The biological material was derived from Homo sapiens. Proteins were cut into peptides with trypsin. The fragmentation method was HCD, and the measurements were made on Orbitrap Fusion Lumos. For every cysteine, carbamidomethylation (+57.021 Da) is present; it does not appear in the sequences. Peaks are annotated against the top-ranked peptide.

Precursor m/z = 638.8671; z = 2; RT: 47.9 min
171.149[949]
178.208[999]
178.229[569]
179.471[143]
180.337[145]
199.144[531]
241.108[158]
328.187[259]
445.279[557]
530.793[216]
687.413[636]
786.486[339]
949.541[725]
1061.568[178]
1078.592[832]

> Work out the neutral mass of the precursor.
1275.720 Da, obtained as 2 × (m/z − 1.00728).

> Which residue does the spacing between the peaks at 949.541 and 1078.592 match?
That is a gap of 129.051, so it matches glutamate (E) (residue mass 129.043).

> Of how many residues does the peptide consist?
A total of 10 residues.

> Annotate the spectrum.
- y4, 445.279
- y5 +K(gg), 687.413
- y6 +V, 786.486
- y7 +Y, 949.541
- y8 +E, 1078.592
- b2 +VV, 199.144
- b3 +E, 328.187
- y8-NH3, 1061.568
- y8-H2O^2, 530.793
- a2, 171.149

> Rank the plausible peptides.
VVEYVK(gg)GLQK
Probability: 99%

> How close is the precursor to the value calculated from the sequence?
m/z (calc) = 638.8666; error = +0.8 ppm.